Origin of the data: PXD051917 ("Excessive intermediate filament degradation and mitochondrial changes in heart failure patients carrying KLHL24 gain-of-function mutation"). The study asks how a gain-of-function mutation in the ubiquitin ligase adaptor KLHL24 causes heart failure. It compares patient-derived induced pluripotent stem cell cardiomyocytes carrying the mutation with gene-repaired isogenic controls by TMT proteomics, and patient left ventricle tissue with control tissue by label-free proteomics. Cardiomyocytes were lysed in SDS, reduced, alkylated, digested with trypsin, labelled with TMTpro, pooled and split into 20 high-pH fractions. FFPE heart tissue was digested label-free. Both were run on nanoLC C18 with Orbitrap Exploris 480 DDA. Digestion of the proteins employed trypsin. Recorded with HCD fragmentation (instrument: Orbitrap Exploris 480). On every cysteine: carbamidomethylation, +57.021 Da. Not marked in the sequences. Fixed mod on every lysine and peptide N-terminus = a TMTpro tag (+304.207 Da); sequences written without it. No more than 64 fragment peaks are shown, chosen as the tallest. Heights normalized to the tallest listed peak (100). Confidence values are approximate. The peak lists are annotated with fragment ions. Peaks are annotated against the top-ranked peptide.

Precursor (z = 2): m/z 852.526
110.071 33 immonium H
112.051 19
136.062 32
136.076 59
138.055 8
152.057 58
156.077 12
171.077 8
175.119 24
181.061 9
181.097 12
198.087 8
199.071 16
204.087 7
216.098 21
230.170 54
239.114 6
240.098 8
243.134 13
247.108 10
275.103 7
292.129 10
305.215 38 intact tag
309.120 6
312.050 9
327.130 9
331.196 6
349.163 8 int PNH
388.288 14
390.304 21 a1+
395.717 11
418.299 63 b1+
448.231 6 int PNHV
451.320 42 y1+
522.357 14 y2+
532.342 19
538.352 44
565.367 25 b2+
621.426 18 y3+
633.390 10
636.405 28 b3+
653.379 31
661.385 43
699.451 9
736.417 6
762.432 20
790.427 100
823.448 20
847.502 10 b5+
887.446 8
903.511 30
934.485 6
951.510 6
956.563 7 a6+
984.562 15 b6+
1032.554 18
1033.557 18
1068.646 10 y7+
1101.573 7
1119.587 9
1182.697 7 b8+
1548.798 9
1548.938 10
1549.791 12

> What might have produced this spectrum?
IFAPNHVVAK
Posterior probability: 99%

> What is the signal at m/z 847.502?
You are looking at b5+ at m/z 847.502, which corresponds to the first 5 residues (IFAPN), charge 1+.

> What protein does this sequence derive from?
Large ribosomal subunit protein eL20 (RPL18A, Q02543), residues 32 to 41.

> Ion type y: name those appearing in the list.
y1, y2, y3 and y7.

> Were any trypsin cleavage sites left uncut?
No missed sites.